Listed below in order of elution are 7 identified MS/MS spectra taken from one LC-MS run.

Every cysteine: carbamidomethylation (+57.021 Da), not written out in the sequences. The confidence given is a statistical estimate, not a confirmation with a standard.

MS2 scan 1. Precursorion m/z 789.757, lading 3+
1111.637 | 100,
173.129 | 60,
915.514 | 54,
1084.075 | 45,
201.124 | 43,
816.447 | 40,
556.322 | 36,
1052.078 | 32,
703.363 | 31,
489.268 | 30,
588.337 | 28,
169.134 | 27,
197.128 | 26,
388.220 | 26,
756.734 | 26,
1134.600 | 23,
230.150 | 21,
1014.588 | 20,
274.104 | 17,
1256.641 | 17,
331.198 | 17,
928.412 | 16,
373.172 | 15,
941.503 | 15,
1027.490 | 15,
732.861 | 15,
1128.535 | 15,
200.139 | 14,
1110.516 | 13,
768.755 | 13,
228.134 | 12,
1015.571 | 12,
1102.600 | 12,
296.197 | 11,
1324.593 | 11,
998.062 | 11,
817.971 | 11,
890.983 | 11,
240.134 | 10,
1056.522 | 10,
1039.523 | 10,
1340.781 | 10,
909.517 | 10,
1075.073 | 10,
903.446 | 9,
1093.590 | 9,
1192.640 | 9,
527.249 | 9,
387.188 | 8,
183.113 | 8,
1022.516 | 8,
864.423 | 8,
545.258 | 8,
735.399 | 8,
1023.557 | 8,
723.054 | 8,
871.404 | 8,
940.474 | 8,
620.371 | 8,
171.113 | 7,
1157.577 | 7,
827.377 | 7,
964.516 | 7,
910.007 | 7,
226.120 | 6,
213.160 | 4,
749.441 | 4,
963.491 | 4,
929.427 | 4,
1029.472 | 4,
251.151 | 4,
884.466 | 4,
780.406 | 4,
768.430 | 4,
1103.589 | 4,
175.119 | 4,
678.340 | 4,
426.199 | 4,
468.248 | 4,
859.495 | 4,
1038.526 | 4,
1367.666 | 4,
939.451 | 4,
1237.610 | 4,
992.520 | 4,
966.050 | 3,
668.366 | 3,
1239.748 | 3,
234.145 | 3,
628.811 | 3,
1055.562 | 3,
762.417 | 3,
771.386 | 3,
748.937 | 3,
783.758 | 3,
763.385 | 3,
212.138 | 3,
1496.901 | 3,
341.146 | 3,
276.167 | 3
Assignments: y2 at 234.15, y3 at 331.20, y4 at 388.22, y5 at 489.27, y6 at 588.34, y7 at 703.36, y8 at 816.45, y9 at 915.51, y10 at 1014.59, y11 at 1111.64, y11++ at 556.32, y12++ at 620.37, y13 at 1340.78, y15++ at 748.94, y17++ at 890.98, y18++ at 941.50, y19++ at 998.06, y20++ at 1055.56, y21++ at 1084.08, y21+++ at 723.05, y22++ at 1134.60, y22+++ at 756.73, b2 at 201.12, b4 at 373.17, b8 at 871.40, b9 at 928.41, b10 at 1027.49, b11 at 1128.54, b12 at 1256.64, y18-CH4SO++ at 909.52, y19-CH4SO++ at 966.05, y21-CH4SO++ at 1052.08, y21-H2O++ at 1075.07, y22-CH4SO++ at 1102.60, b2-H2O at 183.11, b3-H2O at 240.13, b5-H2O at 468.25, b9-CH4SO at 864.42, b10-CH4SO at 963.49, b11-H2O at 1110.52, b12-CH4SO at 1192.64, a2 at 173.13, a3 at 230.15, p-CH4SO+++ at 768.43, p-H2O+++ at 783.76, int. PV-CO at 169.13, int. PV at 197.13, int. VL at 213.16, int. TGD at 274.10, int. PVV at 296.20, int. TGDL at 387.19, y15++ isotope at 749.44
Peptide: VTGDLTM[Oxidation]HGVTKPVVLDVTGPSK
Confidence in the match: 99%
PTMs: oxidation on M7
Formula: C103H175N27O34S
Calculated monoisotopic mass: 2366.2515 Da
Intensity explained: 76%

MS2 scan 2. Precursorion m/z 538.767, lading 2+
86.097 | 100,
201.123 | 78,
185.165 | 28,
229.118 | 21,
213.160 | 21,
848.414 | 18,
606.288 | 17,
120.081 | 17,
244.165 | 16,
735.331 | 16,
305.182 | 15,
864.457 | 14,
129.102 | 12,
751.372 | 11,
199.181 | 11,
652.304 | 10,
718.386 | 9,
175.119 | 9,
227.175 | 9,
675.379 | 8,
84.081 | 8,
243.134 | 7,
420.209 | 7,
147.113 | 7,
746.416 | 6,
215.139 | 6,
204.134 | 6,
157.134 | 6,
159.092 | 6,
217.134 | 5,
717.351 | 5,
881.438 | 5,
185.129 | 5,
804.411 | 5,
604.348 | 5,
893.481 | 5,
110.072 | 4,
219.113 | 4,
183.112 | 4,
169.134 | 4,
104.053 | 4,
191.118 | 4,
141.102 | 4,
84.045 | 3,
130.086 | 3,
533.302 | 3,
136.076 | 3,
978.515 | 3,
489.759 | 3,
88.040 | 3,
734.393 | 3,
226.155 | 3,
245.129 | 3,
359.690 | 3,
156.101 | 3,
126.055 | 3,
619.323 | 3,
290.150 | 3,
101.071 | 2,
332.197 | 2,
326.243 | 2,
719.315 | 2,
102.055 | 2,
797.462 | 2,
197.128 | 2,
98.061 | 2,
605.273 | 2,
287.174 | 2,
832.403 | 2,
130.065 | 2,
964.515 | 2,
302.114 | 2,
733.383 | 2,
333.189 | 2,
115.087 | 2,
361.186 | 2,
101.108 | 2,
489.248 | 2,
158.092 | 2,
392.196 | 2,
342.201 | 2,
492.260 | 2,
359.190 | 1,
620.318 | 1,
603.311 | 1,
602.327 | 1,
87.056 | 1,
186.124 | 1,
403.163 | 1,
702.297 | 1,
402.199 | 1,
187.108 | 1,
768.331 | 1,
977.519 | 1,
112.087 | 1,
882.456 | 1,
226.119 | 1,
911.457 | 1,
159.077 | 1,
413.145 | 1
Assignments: y1 at 147.11, y2 at 204.13, y3 at 305.18, y4 at 420.21, y5 at 606.29, y6 at 735.33, y7 at 848.41, b2 at 229.12, b3 at 342.20, y1-H2O at 129.10, y1-NH3 at 130.09, y2-H2O at 186.12, y2-NH3 at 187.11, y3-H2O at 287.17, y4-H2O at 402.20, a1 at 88.04, a2 at 201.12, int. TG at 159.08, int. II-CO at 199.18, int. IE-CO at 215.14, int. II at 227.18, int. IE at 243.13, int. WD at 302.11, int. WDT at 403.16, imm. E-H2O at 84.05, imm. K-NH3 at 84.08, imm. L/I at 86.10, imm. K at 101.11, imm. E at 102.06, imm. W at 159.09
Peptide: DIIEWDTGK
Confidence in the match: 99%
PTMs: none
Formula: C48H73N11O17
Calculated monoisotopic mass: 1075.5186 Da
Intensity explained: 55%

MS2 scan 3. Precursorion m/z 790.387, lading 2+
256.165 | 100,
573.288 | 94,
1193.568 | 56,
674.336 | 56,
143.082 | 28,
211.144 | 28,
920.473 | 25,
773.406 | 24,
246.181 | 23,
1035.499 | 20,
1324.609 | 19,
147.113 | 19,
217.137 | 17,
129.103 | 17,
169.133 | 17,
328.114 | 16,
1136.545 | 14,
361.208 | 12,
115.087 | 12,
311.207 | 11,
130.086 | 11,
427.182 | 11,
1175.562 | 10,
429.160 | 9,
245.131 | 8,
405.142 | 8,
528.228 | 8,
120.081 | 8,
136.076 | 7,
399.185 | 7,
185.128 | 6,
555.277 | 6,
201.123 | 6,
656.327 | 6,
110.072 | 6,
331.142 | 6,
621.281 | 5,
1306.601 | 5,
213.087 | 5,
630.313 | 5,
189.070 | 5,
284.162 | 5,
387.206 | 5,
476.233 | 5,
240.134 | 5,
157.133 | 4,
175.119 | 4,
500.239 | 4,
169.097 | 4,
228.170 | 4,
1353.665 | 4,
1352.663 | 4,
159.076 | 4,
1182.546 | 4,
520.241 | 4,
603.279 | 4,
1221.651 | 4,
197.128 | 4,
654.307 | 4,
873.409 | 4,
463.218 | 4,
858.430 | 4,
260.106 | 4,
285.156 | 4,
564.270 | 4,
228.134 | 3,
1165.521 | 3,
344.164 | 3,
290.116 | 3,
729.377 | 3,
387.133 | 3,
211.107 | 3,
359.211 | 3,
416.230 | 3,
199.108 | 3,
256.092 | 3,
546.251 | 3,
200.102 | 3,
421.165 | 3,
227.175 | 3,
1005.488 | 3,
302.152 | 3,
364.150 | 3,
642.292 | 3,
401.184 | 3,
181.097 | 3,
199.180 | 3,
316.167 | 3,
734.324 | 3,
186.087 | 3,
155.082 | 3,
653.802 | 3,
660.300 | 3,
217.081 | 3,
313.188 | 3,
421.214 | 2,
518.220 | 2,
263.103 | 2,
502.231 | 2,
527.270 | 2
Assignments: y1 at 147.11, y2 at 246.18, y3 at 361.21, y4 at 476.23, y5 at 573.29, y6 at 674.34, y7 at 773.41, y8 at 920.47, y9 at 1035.50, y10 at 1136.55, y11 at 1193.57, y12 at 1324.61, b2 at 143.08, b3 at 256.17, b4 at 387.21, b7 at 660.30, y1-H2O at 129.10, y1-NH3 at 130.09, y5-H2O at 555.28, y6-H2O at 656.33, y11-H2O at 1175.56, y12-H2O at 1306.60, y12-H2O++ at 653.80, b6-H2O at 527.27, b7-H2O at 642.29, a2 at 115.09, a3 at 228.17, a4 at 359.21, int. AL-CO at 157.13, int. GT at 159.08, int. TP-H2O at 181.10, int. AL at 185.13, int. MG at 189.07, int. TP at 199.11, int. VT at 201.12, int. PD at 213.09, int. TD at 217.08, int. LM-CO at 217.14, int. LM at 245.13, int. DF at 263.10, int. MGT at 290.12, int. LMG at 302.15, int. ALM at 316.17, int. PDD at 328.11, int. TDF at 364.15, int. MGTD at 405.14, int. PDDV at 427.18, int. TPDD at 429.16, int. TDFV at 463.22, imm. F at 120.08, y12-H2O++ isotope at 654.31
Peptide: AALMGTDFVTPDDVK
Confidence in the match: 99%
PTMs: none
Formula: C69H110N16O24S
Calculated monoisotopic mass: 1578.7600 Da
Intensity explained: 76%

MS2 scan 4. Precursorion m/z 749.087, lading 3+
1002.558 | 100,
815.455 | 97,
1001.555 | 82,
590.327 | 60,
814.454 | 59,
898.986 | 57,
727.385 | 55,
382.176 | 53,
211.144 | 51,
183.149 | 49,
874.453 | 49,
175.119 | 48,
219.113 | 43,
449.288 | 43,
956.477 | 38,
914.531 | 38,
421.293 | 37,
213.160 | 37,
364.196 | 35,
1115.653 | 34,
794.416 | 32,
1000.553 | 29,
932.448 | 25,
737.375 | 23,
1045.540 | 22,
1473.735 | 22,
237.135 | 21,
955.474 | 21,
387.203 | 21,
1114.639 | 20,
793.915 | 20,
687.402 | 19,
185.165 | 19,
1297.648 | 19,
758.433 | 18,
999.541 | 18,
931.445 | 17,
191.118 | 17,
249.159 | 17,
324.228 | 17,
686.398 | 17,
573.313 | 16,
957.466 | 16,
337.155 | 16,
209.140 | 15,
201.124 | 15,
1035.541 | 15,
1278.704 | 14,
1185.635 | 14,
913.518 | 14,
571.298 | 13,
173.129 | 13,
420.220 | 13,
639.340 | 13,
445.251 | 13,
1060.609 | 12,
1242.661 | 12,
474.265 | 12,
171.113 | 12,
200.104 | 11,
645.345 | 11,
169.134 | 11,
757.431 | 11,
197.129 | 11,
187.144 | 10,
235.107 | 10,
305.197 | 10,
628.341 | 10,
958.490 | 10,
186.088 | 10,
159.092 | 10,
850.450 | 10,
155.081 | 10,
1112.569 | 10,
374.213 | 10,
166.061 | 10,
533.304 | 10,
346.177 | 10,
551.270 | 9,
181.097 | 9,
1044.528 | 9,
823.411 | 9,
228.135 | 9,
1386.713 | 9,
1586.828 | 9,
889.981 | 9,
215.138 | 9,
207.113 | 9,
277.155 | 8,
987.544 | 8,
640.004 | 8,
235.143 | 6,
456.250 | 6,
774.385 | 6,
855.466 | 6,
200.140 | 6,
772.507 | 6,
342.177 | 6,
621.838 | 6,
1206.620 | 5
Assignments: y1 at 175.12, y4 at 420.22, y5 at 533.30, y6 at 590.33, y7 at 727.39, y7++ at 364.20, y8 at 874.45, y9 at 987.54, y11 at 1185.64, y12 at 1242.66, y12++ at 621.84, y14 at 1386.71, y15 at 1473.74, y15++ at 737.38, y16 at 1586.83, y16++ at 793.92, y18++ at 898.99, y19+++ at 645.35, b2 at 213.16, b4 at 449.29, b7 at 772.51, b11 at 1060.61, b14++ at 686.40, b18++ at 913.52, b20++ at 1000.55, y18-H2O++ at 889.98, a2 at 185.17, a4 at 421.29, int. PII at 324.23, y16++ isotope at 794.42
Peptide: IVVHPIISGSGPTLFHGLSSAR
Confidence in the match: 99%
PTMs: none
Formula: C102H165N29O28
Calculated monoisotopic mass: 2244.2379 Da
Intensity explained: 35%
Probably mixed in: FAYLSVGALQAAQR (2+, m/z 747.91): b2 at 219.11, y3 at 374.21, b3 at 382.18, y4 at 445.25, y5 at 573.31, y7 at 757.43, y8 at 814.45

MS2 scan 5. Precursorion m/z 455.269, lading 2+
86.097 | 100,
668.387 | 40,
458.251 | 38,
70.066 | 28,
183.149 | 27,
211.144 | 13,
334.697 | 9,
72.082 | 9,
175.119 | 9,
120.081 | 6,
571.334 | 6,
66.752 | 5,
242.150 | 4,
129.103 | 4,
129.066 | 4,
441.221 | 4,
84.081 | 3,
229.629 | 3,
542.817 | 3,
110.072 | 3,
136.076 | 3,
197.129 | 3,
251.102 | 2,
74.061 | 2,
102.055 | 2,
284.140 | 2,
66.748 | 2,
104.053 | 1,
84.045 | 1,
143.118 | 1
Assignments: y1 at 175.12, y3 at 458.25, y4 at 571.33, y5 at 668.39, y5++ at 334.70, b2 at 129.07, b3 at 242.15, y3-NH3 at 441.22, int. LP-CO at 183.15, int. LP at 211.14, int. PW at 284.14, imm. P at 70.07, imm. L/I at 86.10
Peptide: AGLPLPWR
Confidence in the match: 99%
PTMs: none
Formula: C44H68N12O9
Calculated monoisotopic mass: 908.5232 Da
Intensity explained: 84%

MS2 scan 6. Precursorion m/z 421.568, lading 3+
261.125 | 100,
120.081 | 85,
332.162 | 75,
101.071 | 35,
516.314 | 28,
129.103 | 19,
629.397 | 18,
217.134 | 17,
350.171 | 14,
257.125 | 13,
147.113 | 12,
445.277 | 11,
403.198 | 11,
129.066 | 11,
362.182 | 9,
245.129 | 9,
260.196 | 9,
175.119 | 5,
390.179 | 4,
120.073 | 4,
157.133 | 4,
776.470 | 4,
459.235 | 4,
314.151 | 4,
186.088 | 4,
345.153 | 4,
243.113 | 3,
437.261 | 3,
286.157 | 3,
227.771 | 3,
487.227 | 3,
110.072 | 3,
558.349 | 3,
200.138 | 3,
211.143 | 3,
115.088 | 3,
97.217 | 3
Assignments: y1 at 147.11, y2 at 260.20, y4 at 445.28, y5 at 516.31, y6 at 629.40, y7 at 776.47, y8++ at 437.26, b2 at 129.07, b3 at 186.09, b4 at 243.11, b5 at 390.18, b6 at 487.23, y1-H2O at 129.10, a2 at 101.07, a5 at 362.18, a6 at 459.24, int. FP-CO at 217.13, int. FP at 245.13, int. AAN at 257.13, imm. F at 120.08
Peptide: GAGGFPFLAANLK
Confidence in the match: 99%
PTMs: none
Formula: C60H91N15O15
Calculated monoisotopic mass: 1261.6819 Da
Intensity explained: 55%

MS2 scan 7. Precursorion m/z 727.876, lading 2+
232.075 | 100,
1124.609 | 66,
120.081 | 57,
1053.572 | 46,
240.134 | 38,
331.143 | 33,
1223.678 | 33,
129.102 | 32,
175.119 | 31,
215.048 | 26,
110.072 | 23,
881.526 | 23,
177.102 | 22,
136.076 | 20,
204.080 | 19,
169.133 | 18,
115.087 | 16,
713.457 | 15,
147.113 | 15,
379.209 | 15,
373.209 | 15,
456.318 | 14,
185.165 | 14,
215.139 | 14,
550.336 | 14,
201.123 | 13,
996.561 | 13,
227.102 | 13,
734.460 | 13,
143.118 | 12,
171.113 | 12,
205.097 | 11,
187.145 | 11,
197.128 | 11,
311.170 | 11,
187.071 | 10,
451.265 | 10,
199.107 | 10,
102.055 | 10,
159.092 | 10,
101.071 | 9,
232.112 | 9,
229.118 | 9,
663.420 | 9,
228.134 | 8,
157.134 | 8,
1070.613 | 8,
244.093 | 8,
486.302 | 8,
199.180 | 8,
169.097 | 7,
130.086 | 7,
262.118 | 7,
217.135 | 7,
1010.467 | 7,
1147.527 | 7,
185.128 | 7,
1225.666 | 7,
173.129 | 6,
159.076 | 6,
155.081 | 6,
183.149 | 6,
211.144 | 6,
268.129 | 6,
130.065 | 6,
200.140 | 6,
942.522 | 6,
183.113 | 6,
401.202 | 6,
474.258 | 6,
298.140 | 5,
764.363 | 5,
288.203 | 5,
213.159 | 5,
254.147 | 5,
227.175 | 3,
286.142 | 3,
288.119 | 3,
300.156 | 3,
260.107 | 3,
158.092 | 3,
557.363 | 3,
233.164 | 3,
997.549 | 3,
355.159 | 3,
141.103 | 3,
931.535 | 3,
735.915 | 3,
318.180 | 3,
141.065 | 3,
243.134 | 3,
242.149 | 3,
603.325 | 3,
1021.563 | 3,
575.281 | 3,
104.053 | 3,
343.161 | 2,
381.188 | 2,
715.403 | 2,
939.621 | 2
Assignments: y1 at 175.12, y2 at 288.20, y3 at 451.27, y4 at 550.34, y5 at 663.42, y6 at 734.46, y7 at 881.53, y8 at 996.56, y9 at 1053.57, y10 at 1124.61, y11 at 1223.68, b2 at 232.08, b3 at 331.14, y1-NH3 at 158.09, a2 at 204.08, int. VA-CO at 143.12, int. AI-CO at 157.13, int. VA at 171.11, int. AI at 185.13, int. IV-CO at 185.17, int. IV at 213.16, int. VAG at 228.13, int. CV-CO at 232.11, int. AGD at 244.09, int. CV at 260.11, int. VAGD at 343.16, imm. F at 120.08, imm. Y at 136.08
Peptide: ACVAGDFAIVYLR
Confidence in the match: 99%
PTMs: only the fixed ones
Formula: C66H103N17O18S
Calculated monoisotopic mass: 1453.7388 Da
Intensity explained: 49%
Probably mixed in: GFGFIVQDGGGEDVFVHHSAINMDGFR (4+, m/z 727.84): b2 at 205.10, b3 at 262.12, y3 at 379.21, y9 at 1010.47, y10 at 1147.53

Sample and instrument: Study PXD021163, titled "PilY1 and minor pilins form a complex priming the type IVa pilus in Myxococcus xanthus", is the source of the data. The specimen is from Myxococcus xanthus DK 1622. Recorded for this sample: strain: DK1622 derivative. The peptides come from proteins digested with trypsin. The spectra were recorded on Q Exactive.